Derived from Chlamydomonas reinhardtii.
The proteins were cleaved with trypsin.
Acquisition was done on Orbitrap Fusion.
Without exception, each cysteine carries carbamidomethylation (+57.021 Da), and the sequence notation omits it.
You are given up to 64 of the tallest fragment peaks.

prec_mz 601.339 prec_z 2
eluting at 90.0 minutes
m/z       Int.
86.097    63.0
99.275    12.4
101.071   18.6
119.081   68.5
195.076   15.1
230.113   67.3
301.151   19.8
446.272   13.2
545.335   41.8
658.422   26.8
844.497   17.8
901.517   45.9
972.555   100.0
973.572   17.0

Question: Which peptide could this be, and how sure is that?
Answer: TQAGWLVATVR
Conf.: 99%

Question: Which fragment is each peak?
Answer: immonium L/I 86.097, immonium Q 101.071, b_2 230.113, b_3 301.151, y_4 446.272, y_5 545.335, y_6 658.422, y_7 844.497, y_8 901.517, y_9 972.555

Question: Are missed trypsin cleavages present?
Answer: No missed cleavages.

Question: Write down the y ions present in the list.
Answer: y4, y5, y6, y7, y8 and y9.

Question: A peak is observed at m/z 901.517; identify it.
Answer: m/z 901.517 is due to y_8, that is, the last 8 residues (GWLVATVR), charge 1+.